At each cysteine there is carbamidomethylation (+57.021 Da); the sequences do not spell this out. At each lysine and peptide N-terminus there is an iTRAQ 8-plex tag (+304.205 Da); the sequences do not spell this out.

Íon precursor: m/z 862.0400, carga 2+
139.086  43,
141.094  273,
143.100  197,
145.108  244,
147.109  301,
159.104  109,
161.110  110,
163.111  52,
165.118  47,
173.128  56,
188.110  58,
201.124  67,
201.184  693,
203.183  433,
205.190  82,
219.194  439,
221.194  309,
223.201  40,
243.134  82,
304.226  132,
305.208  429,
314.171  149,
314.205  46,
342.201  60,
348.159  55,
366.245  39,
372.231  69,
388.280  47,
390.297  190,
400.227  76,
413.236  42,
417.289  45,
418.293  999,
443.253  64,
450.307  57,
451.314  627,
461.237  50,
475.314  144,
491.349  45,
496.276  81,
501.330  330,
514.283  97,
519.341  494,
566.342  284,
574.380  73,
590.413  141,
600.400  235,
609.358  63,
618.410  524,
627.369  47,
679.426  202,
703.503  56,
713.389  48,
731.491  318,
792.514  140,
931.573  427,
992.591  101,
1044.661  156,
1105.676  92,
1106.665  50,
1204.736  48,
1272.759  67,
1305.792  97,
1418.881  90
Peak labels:
173.128: int. TV-CO
201.124: int. TV
243.134: int. LE
314.171: int. LEA
314.205: int. TVL
342.201: int. VLE
390.297: a_1+
413.236: int. VLEA
418.293: b_1+
451.314: y_1+
491.349: a_2+
501.330: b_2-H2O+
519.341: b_2+
566.342: y_2+
590.413: a_3+
600.400: b_3-H2O+
618.410: b_3+
679.426: y_3+
703.503: a_4+
731.491: b_4+
792.514: y_4+
931.573: b_6+
992.591: y_6+
1044.661: b_7+
1105.676: y_7+
1204.736: y_8+
1272.759: b_9+
1305.792: y_9+
Potential peptides:
  ITVLEALLDK (almost certain)
Chemical formula: C65[13C]14H139N17[15N]2O22 | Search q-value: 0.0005 | Protein: Phosphoglycerate kinase (PGK1, Q9M7P7)

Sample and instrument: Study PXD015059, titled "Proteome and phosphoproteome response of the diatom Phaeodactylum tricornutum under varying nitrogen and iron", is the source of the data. Derived from Phaeodactylum tricornutum. The sample: material: cells. Enzyme used for proteolysis: trypsin. Spectra from LTQ Orbitrap Velos.